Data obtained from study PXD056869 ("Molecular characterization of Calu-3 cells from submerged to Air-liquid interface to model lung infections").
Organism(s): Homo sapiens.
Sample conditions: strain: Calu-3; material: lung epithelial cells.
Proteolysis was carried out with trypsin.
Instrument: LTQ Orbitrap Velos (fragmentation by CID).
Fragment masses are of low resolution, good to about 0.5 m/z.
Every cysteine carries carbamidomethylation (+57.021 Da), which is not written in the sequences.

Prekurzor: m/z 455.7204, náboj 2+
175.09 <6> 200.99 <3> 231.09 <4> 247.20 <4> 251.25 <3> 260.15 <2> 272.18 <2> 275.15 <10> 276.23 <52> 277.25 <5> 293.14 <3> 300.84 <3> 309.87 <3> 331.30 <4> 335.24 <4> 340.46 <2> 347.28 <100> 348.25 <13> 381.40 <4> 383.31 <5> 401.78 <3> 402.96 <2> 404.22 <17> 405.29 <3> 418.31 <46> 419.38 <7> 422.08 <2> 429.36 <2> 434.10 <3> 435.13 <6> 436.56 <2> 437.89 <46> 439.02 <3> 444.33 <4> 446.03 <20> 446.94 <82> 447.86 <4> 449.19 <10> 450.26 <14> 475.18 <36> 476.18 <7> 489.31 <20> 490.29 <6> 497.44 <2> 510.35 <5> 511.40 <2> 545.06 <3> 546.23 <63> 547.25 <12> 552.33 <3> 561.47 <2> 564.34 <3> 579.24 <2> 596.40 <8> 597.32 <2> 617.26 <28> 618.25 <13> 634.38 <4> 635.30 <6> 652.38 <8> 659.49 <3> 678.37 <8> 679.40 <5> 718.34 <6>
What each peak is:
175.09: y1
276.23: y2
347.28: y3
418.31: y4
489.31: y5
293.14: b2
564.34: b5
635.30: b6
275.15: b2-H2O
404.22: b3-H2O
475.18: b4-H2O
546.23: b5-H2O
617.26: b6-H2O
718.34: b7-H2O
446.94: prec-H2O++
405.29: b3-H2O isotope
419.38: y4 isotope
476.18: b4-H2O isotope
490.29: y5 isotope
547.25: b5-H2O isotope
618.25: b6-H2O isotope
Peptide candidates:
1) EYEAAATR, 0.99
Chemical formula: C38H59N11O15
Explained intensity: 69%
Cleavages seen: 6 of 7
Source protein: Protein disulfide-isomerase A3 (PDIA3, P30101)
Species: Homo sapiens
Precursor neutral mass: 909.426 Da
Termini: one end was not made by the enzyme
Stretches of unproven order: E1-Y2